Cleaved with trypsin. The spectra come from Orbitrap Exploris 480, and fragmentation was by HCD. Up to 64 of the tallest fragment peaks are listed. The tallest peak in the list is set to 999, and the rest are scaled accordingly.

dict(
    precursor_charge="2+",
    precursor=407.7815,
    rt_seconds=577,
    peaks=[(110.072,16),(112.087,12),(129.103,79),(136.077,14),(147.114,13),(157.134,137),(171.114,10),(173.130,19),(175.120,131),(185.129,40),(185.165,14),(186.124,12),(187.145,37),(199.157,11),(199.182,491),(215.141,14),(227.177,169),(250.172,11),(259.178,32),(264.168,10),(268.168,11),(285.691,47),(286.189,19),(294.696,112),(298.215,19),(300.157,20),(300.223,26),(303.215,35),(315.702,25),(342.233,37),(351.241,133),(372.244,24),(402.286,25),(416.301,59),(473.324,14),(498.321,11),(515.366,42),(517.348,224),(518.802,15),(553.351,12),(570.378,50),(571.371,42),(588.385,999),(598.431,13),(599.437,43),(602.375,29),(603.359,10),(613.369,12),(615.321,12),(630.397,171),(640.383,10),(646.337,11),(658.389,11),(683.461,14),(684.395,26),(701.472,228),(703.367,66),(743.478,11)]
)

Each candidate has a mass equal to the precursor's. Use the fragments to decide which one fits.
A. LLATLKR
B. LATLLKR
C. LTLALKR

LLATLKR, listed as A.

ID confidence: confident
Ions assigned: 588.385 y5; 199.182 a2; 701.472 y6; 517.348 y4; 227.177 b2; 157.134 internal-LA-CO; 351.241 y6 2+; 175.120 y1; 294.696 y5 2+; 416.301 y3; 570.378 y5-H2O; 285.691 y5-H2O 2+; 185.129 internal-LA; 342.233 y6-H2O 2+; 187.145 internal-TL-CO; 303.215 y2; 259.178 y4 2+; 286.189 y2-NH3; 298.215 b3; 215.141 internal-TL; 683.461 y6-H2O; 112.087 R-NH3 immonium; 250.172 y4-H2O 2+